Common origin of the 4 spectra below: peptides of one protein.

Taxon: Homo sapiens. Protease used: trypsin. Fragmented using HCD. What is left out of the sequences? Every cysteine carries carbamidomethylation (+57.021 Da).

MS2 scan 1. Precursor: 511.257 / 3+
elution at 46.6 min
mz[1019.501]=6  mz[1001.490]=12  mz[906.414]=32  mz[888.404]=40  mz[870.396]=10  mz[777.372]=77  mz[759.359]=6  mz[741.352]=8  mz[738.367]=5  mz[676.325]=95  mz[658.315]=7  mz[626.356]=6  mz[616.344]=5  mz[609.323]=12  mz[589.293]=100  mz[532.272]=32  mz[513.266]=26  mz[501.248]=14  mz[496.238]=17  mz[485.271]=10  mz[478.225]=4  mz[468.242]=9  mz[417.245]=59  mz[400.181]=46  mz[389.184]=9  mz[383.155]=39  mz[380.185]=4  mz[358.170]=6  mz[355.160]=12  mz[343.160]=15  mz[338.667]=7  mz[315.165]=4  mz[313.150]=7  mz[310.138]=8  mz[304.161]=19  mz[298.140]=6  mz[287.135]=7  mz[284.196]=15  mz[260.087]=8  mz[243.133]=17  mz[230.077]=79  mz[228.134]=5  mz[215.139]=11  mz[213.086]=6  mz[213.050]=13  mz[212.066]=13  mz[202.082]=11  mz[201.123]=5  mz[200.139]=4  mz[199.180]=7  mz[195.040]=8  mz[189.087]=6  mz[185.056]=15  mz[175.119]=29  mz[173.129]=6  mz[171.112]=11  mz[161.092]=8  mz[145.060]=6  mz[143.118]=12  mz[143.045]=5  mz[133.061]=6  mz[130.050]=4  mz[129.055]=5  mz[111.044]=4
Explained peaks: y1 +R at 175.12, y2 +E at 304.16, y3 +I at 417.25, y4 +D at 532.27, y5 +G at 589.29, y6 +S at 676.33, y6^2 at 338.67, y7 +T at 777.37, y8 +E at 906.41, y9 +I at 1019.50, b2 +DN at 230.08, b3 +L at 343.16, b4 +G at 400.18, b5 +I at 513.27, b6 +I at 626.36, y2-NH3 at 287.14, y6-H2O at 658.32, y7-H2O at 759.36, y7-H2O^2 at 380.19, y8-H2O at 888.40, y9-H2O at 1001.49, y9-H2O^2 at 501.25, b2-H2O at 212.07, b2-NH3 at 213.05, b4-NH3 at 383.16, b5-NH3 at 496.24, b6-NH3 at 609.32, b7-NH3 at 738.37, a2 at 202.08, a3 at 315.17, a5 at 485.27, LG-CO internal at 143.12, SG internal at 145.06, TS-CO internal at 161.09, LG internal at 171.11, TS internal at 189.09, NL-CO internal at 200.14, IE-CO internal at 215.14, NL internal at 228.13, IE internal at 243.13, SGD internal at 260.09, LGI internal at 284.20
Suggested sequence: DNLGIIETSGDIER
Conf.: 0.99

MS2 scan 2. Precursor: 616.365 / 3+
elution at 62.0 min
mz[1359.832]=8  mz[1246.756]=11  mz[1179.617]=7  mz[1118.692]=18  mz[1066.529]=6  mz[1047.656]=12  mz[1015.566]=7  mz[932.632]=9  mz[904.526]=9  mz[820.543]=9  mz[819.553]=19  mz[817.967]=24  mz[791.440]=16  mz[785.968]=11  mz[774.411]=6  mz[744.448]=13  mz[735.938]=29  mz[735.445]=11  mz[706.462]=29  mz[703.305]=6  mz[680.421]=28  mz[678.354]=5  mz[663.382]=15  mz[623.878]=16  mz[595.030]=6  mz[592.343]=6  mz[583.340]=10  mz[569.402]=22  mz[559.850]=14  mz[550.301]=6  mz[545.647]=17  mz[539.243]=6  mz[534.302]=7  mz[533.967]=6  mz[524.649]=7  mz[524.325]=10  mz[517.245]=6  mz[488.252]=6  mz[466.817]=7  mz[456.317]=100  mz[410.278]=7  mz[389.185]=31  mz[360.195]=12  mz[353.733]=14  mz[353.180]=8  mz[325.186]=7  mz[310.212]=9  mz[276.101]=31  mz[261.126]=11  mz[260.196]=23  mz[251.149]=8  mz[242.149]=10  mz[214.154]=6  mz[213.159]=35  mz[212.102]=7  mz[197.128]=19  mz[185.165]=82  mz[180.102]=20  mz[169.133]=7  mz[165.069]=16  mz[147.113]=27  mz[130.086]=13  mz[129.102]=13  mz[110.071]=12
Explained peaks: y1 +K at 147.11, y2 +I at 260.20, y4 +PV at 456.32, y5 +I at 569.40, y6 +H at 706.46, y6^2 at 353.73, y7^2 +L at 410.28, y8 +I at 932.63, y8^2 at 466.82, y9 +D at 1047.66, y10 +A at 1118.69, y10^2 at 559.85, y11 +Q at 1246.76, y11^2 at 623.88, y12 +L at 1359.83, y12^2 at 680.42, y13^2 +Q at 744.45, y14^2 +M[Oxidation] at 817.97, y14^3 at 545.65, y15^3 +L at 583.34, b2 +VL at 213.16, b3 +M[Oxidation] at 360.20, b4 +Q at 488.25, y1-H2O at 129.10, y1-NH3 at 130.09, y13-H2O^2 at 735.45, y13-NH3^2 at 735.94, y14-CH4SO^2 at 785.97, a2 at 185.17, p-CH4SO^3 at 595.03, PV-CO internal at 169.13, PV internal at 197.13, QL-CO internal at 214.15, QL internal at 242.15, LH internal at 251.15, LM[Oxidation] internal at 261.13, M[Oxidation]Q internal at 276.10, IPV internal at 310.21, LM[Oxidation]Q internal at 389.19, M[Oxidation]QLQ internal at 517.25, immonium H at 110.07
Suggested sequence: VLM[Oxidation]QLQADILHIPVIK
Conf.: 0.99

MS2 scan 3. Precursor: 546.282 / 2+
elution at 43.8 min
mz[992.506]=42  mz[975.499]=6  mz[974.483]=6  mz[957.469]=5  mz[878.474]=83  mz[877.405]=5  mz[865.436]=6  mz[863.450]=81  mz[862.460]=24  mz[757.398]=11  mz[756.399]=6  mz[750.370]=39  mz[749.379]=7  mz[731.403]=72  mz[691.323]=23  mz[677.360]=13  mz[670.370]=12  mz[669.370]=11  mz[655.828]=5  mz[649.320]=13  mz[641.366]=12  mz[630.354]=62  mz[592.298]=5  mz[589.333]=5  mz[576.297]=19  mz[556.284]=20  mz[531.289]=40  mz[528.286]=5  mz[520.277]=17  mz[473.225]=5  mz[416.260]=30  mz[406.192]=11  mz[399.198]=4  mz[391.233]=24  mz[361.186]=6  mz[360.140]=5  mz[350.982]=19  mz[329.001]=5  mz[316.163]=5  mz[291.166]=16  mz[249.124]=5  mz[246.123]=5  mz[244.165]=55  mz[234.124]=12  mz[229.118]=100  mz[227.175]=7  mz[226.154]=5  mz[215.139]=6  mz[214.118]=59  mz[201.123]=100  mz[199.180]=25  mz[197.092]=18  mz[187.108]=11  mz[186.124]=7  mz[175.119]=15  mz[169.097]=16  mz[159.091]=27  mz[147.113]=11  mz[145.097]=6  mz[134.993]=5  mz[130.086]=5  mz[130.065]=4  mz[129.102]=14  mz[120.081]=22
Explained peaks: y1 +K at 147.11, y2 +P at 244.17, y3 +F at 391.23, y4 +E at 520.28, y5 +Q[Deamidated] at 649.32, y6 +T at 750.37, y7 +L at 863.45, b2 +VE at 229.12, y1-H2O at 129.10, y1-NH3 at 130.09, y2-H2O at 226.15, y8-H2O at 974.48, a2 at 201.12, TQ[Deamidated]E internal at 360.14, ELTQ[Deamidated] internal at 473.23, immonium F at 120.08
Suggested sequence: VELTQ[Deamidated]EFPK
Conf.: 0.99

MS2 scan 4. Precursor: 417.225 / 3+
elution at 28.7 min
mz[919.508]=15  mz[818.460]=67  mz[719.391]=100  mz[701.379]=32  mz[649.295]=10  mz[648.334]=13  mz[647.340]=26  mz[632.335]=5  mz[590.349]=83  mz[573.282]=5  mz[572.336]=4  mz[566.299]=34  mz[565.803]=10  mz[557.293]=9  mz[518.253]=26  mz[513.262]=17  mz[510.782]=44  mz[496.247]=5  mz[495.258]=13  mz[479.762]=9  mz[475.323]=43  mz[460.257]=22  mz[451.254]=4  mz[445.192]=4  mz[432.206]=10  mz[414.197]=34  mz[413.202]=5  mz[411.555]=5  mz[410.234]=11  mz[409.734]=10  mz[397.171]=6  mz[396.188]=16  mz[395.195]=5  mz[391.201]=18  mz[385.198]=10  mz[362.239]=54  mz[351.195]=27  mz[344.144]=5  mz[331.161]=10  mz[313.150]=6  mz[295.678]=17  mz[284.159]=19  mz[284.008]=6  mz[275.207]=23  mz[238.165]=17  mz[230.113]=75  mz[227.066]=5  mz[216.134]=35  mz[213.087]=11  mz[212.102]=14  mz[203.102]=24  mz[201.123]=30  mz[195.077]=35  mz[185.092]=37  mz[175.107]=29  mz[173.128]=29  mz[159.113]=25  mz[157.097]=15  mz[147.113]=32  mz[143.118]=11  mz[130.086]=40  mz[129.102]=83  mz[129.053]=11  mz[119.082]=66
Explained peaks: y1 +K at 147.11, y2 +K at 275.21, y3 +S at 362.24, y4 +L at 475.32, y4^2 at 238.17, y5 +D at 590.35, y5^2 at 295.68, y6 +E at 719.39, y7 +V at 818.46, y7^2 at 409.73, y8 +T at 919.51, y8^2 at 460.26, y9^2 +T at 510.78, b2 +TQ at 230.11, b3 +T at 331.16, b4 +T at 432.21, y1-H2O at 129.10, y1-NH3 at 130.09, y5-H2O at 572.34, y6-H2O at 701.38, y6-H2O^2 at 351.20, y8-H2O^2 at 451.25, y10-H2O^2 at 565.80, y10-NH3^2 at 566.30, b2-H2O at 212.10, b2-NH3 at 213.09, b3-H2O at 313.15, b4-H2O at 414.20, b5-H2O at 513.26, TV-CO internal at 173.13, TT-CO internal at 175.11, TT-H2O internal at 185.09, TV internal at 201.12, TT internal at 203.10, SK internal at 216.13, VED internal at 344.14, TVED internal at 445.19
Suggested sequence: TQTTVEDLSKK
Conf.: 0.99

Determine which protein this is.
Glycerol kinase 2 (GK2, Q14410).

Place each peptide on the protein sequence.
VELTQEFPK (41-49), TQTTVEDLSKK (119-129), DNLGIIETSGDIER (334-347), VLMQLQADILHIPVIK (433-448).

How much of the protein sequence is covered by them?
Coverage 9% (50/553 residues).